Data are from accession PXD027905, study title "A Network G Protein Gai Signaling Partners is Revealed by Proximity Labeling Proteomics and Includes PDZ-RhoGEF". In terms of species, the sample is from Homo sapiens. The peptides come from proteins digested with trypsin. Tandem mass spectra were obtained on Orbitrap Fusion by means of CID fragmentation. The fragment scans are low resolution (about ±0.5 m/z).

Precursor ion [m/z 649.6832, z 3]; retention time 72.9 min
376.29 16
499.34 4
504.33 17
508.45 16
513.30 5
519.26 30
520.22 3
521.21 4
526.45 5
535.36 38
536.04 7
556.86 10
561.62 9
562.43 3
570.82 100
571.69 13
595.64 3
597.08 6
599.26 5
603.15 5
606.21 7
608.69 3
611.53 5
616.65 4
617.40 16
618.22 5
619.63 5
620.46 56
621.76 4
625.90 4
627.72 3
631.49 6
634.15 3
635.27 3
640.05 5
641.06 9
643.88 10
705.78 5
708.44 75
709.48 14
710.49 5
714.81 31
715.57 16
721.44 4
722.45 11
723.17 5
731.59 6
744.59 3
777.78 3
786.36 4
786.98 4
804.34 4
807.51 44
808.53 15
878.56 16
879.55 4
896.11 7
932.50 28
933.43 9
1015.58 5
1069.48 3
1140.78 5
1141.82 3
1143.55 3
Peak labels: 376.29 is y1 +K[TMT6plex] | 504.33 is y2 +Q | 708.44 is y4 +GF | 807.51 is y5 +V | 878.56 is y6 +A | 1015.58 is y7 +H | 508.45 is y7(2+) | 714.81 is y11(2+) | 519.26 is b3 +[TMT6plex]-SSD | 606.21 is b4 +S | 804.34 is b6 +PT | 932.50 is b7 +Q | 1069.48 is b8 +H | 535.36 is b8(2+) | 570.82 is b9(2+) +A | 620.46 is b10(2+) +V | 722.45 is b12(2+) +GF | 643.88 is precursor-18(3+) | 520.22 is b3 M+1 | 709.48 is y4 M+1 | 808.53 is y5 M+1 | 879.55 is y6 M+1 | 933.43 is b7 M+1
Shortlist:
#1 [TMT6plex]-SSDSPTQHAVGFQK[TMT6plex]: 0.99
Modifications: a TMT 6/10/11-plex tag on the N-terminus and a TMT 6/10/11-plex tag on K14
Calculated monoisotopic mass: 1946.0263 Da
Mass error: +0.7 ppm
Bond coverage: 9 of 13
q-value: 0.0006
Source protein: VWFA and cache domain-containing protein 1 (CACHD1, Q5VU97)
Neutral mass: 1946.028 Da